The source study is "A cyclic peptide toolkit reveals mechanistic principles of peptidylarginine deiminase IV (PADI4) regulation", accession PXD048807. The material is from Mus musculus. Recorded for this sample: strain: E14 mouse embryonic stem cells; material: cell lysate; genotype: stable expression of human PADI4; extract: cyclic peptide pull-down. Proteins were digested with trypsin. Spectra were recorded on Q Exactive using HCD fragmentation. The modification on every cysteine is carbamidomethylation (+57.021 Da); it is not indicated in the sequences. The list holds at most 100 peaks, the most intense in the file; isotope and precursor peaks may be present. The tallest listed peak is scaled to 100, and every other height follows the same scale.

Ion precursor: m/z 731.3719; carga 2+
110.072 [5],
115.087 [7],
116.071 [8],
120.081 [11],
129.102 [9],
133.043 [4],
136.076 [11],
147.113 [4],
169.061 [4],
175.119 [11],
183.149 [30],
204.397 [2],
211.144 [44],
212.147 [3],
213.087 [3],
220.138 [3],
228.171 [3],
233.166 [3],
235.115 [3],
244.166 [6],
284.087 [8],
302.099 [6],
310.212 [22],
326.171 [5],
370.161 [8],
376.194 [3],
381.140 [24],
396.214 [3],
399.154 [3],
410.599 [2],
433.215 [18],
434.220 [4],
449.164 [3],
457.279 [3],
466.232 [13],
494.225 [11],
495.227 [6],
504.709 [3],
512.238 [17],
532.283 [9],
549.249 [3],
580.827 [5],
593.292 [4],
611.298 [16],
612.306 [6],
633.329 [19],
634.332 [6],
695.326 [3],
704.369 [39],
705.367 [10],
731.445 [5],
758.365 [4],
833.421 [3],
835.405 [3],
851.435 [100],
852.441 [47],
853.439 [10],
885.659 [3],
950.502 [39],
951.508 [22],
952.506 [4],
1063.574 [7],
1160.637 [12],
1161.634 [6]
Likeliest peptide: EGDPLVFATVGSNR (prob. 0.99)
Mods: none
Monoisotopic mass: 1460.7260 Da
Mass error: +2.2 ppm
Backbone bonds with an ion: 10 of 13
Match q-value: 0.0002
Species: Mus musculus
Precursor neutral mass: 1460.729 Da
Labelled peaks: imm F = 120.081; b2-H2O = 169.061; y1 = 175.119; PL-CO internal = 183.149; PL internal = 211.144; PL internal isotope = 212.147; DP internal = 213.087; b3-H2O = 284.087; b3 = 302.099; PLV internal = 310.212; DPL internal = 326.171; y3 = 376.194; b4-H2O = 381.140; b4 = 399.154; y4 = 433.215; y4 isotope = 434.220; PLVF internal = 457.279; b5-H2O = 494.225; b5-H2O isotope = 495.227; b5 = 512.238; y5 = 532.283; y11^2 = 580.827; b6-H2O = 593.292; b6 = 611.298; b6 isotope = 612.306; y6 = 633.329; y6 isotope = 634.332; y7 = 704.369; y7 isotope = 705.367; b7 = 758.365; y8-H2O = 833.421; y8 = 851.435; y8 isotope = 852.441; y8 2nd isotope = 853.439; y9 = 950.502; y9 isotope = 951.508; y9 2nd isotope = 952.506; y10 = 1063.574; y11 = 1160.637; y11 isotope = 1161.634